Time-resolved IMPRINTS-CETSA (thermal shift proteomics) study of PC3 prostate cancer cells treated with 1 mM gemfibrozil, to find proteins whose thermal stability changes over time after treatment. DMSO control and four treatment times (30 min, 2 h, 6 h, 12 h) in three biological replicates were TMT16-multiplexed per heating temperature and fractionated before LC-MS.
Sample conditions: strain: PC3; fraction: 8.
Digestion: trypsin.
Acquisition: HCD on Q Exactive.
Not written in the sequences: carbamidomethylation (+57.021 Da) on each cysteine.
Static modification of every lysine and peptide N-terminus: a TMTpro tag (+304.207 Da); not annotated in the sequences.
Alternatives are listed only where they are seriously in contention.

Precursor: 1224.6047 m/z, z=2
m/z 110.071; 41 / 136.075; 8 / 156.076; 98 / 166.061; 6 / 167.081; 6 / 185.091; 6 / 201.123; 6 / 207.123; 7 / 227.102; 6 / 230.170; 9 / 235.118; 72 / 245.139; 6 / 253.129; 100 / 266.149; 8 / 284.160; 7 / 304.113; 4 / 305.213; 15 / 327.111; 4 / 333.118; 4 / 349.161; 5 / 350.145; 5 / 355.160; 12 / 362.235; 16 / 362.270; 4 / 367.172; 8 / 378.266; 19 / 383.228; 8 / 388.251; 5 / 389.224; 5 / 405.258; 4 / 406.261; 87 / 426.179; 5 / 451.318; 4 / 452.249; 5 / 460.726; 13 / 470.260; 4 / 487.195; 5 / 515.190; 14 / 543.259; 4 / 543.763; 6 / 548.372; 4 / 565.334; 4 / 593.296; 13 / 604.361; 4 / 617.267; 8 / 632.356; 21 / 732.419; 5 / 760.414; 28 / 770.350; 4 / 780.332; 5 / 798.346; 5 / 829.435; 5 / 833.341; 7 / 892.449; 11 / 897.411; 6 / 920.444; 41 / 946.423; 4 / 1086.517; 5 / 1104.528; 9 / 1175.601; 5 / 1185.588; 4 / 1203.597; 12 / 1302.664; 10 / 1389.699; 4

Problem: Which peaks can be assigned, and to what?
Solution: y1 at 156.076, y2 at 253.129, y3 at 367.172, y5 at 617.267, y7 at 833.341, y8 at 946.423, b1 at 406.261, b3 at 632.356, b4 at 760.414, b5 at 920.444, b7 at 1104.528, b8 at 1203.597, b9 at 1302.664, b10 at 1389.699, y2-H2O at 235.118, y3-H2O at 349.161, y3-NH3 at 350.145, b7-H2O at 1086.517, b8-H2O at 1185.588, a1 at 378.266, a3 at 604.361, a4 at 732.419, a5 at 892.449, a8 at 1175.601, int(PS-H2O) at 167.081, int(PS) at 185.091, int(SL) at 201.123, int(PE) at 227.102, int(PSV-H2O) at 266.149, int(PSV) at 284.160, int(SES) at 304.113, int(PEQ) at 355.160, int(PSVV) at 383.228, int(PSVVS) at 470.260, int(PEQC) at 515.190, immonium H at 110.071, immonium Y at 136.075, tag ion at 305.213

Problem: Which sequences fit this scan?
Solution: TPEQCPSVVSLLSESYNPH
ID confidence: 99%

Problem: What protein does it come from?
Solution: 26S proteasome non-ATPase regulatory subunit 1 (PSMD1, Q99460), residues 629 to 647.

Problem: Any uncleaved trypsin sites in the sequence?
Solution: None.

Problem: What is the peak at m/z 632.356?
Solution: At m/z 632.356: b3, corresponding to the first 3 residues (TPE), charge 1+.

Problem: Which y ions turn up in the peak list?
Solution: y1, y2, y3, y5, y7 and y8.